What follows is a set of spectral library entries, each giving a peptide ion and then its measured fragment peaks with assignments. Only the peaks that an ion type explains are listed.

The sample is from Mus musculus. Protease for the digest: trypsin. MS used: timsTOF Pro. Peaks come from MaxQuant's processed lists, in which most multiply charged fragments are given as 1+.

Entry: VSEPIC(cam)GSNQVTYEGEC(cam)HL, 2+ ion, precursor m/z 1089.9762
2178.9368 100 [prec]; 1863.7961 72 [y16]; 1008.4031 22 [y8]; 615.2477 11 [y5]; 1992.8403 5 [y17]; 1107.4779 5 [y9]; 1846.7642 5 [y16-NH3]; 907.3560 5 [y7]
427.2191 5 [internal SEPI]; 668.3065 5 [b6-H2O]; 744.2916 5 [y6]; 1750.7332 4 [b16]; 1081.4709 3 [prec-NH3(2+)]; 686.3053 3 [b6]; 413.2051 3 [b4]; 371.1731 3 [internal PIC(cam)]
1653.6724 2 [y14]; 1072.4678 2 [b10]; 526.2847 2 [b5]; 1218.5157 2 [y10-NH3]; 1975.8326 2 [y17-NH3]; 1272.5850 2 [b12]
Confidence in the match: confident, 99%